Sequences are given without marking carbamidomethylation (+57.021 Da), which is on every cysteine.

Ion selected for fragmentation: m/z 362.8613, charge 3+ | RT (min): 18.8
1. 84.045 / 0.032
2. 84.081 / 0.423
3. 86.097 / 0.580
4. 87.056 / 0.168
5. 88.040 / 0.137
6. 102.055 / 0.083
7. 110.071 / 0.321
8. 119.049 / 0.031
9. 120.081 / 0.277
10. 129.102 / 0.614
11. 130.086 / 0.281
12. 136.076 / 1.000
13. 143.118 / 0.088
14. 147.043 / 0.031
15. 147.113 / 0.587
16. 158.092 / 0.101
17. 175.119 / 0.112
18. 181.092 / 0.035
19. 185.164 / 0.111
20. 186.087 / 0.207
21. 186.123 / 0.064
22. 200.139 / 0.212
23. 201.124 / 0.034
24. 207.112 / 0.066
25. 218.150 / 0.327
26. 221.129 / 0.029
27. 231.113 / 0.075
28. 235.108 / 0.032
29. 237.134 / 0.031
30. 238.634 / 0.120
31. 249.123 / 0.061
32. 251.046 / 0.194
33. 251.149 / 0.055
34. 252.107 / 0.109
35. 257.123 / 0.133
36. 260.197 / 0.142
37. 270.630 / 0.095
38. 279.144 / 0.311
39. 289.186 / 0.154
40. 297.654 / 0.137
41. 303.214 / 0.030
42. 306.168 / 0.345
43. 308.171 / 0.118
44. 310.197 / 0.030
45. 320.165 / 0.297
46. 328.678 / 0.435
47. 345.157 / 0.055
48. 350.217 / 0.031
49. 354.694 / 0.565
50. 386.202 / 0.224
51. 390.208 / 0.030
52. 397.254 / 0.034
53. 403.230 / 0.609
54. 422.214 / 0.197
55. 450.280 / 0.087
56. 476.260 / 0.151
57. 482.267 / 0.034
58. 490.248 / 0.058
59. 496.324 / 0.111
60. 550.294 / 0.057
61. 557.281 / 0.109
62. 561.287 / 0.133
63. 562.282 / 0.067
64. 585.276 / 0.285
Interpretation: GIHNYVNAAK
How sure: almost certain, 99%
PTMs: none
Elemental formula: C48H75N15O14
Mass error: +0.3 ppm
Matched intensity: 60%
Bond coverage: 7 of 9
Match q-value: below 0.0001
Measured neutral mass: 1085.562 Da
Ion assignments: y1 (147.113) | y2 (218.150) | y3 (289.186) | y4 (403.230) | y7(2+) (390.208) | b3 (308.171) | b4 (422.214) | b5 (585.276) | y1-18 (129.102) | y1-17 (130.086) | y2-18 (200.139) | y2-17 (201.124) | y4-17 (386.202) | a2 (143.118) | a5 (557.281) | NA-28 internal (158.092) | NA internal (186.087) | IH internal (251.149) | HN internal (252.107) | NAA internal (257.123) | immonium K-17 (84.081) | immonium L/I (86.097) | immonium N (87.056) | immonium H (110.071) | immonium Y (136.076)

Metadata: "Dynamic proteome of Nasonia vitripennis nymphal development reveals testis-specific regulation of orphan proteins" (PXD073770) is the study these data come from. Sampled organism(s): Nasonia vitripennis. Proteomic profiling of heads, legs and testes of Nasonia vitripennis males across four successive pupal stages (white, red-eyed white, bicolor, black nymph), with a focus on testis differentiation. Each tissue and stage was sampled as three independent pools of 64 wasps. Protein digestion was performed with trypsin. Instrument | Q Exactive HF.